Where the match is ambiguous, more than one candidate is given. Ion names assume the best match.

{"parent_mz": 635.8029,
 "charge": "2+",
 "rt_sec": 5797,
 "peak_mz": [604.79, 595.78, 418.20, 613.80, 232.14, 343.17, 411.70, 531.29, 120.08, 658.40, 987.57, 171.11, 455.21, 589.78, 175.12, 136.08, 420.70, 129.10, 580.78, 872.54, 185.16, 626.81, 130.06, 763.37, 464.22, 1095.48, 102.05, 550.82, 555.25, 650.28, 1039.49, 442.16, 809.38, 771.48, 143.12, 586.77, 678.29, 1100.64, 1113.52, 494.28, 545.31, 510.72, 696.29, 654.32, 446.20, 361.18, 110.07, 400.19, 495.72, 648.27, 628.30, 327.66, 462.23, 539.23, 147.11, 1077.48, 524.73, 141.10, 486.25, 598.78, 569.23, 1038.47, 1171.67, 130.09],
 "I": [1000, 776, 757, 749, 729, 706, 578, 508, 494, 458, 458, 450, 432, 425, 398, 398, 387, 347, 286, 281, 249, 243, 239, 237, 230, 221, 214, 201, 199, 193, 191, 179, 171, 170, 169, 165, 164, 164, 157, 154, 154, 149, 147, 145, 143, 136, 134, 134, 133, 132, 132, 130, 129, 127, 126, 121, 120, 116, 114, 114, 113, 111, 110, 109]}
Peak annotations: 175.12 y1 +R, 232.14 y2 +G, 361.18 y3 +E, 462.23 y4 +T, 171.11 b2 +IG, 696.29 b6, 809.38 b7 +I, 343.17 y3-H2O, 678.29 b6-H2O, 143.12 a2, 102.05 immonium E
Peptide candidates:
- IGESWVITEGR plus an aluminium ion in place of three protons (+23.958 Da), site not determined: fairly confident
Measured neutral mass: 1269.591 Da

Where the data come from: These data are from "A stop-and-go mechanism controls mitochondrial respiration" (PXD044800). Sample from Saccharomyces cerevisiae. The study asks how assembly of respiratory complex IV and ATP synthase (complex V) is coordinated in yeast mitochondria, identifying the protein Mra1 as a brake on complex IV assembly. Mitochondria from wild-type and knockout yeast were analysed by complexome profiling (blue-native gel slices) and by differential label-free proteomics of triplicate mitochondrial preparations. Conditions of this sample: material: mitochondria. Enzymatic digestion was performed using trypsin. What were the spectra measured on? Orbitrap Exploris 480.